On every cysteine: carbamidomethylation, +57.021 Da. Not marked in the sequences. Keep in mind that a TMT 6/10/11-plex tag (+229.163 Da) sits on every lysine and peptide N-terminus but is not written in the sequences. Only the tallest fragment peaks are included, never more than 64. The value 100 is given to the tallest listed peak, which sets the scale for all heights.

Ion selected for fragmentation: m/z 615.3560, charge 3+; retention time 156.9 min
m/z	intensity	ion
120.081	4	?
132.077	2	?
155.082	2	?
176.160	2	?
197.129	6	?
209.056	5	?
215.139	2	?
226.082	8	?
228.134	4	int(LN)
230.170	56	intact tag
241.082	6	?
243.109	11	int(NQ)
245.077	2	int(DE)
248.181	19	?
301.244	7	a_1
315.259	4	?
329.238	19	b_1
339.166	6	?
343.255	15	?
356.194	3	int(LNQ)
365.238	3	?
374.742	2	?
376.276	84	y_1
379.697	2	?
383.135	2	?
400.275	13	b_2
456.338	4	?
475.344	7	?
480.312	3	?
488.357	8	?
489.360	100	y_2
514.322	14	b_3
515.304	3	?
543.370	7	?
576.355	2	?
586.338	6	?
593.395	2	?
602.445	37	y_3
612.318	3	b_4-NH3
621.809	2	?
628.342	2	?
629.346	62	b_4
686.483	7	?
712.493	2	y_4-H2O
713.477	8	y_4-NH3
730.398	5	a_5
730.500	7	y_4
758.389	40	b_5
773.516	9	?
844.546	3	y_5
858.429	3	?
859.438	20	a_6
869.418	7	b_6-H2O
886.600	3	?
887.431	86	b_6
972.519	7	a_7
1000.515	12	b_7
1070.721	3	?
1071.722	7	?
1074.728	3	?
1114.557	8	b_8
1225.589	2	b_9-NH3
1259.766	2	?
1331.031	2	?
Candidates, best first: {"VANDEELNQLLK": "confident, 99%"}
Mods: only the fixed ones
Calculated monoisotopic mass: 1843.0457 Da
Explained intensity: 78%
Precursor neutral mass: 1843.046 Da
Specificity: one end was not made by the enzyme
Residues whose order the peaks leave open: none

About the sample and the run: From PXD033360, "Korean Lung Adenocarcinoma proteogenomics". The analysed material came from Homo sapiens. The protease used was trypsin. Run on Q Exactive, fragmented with HCD.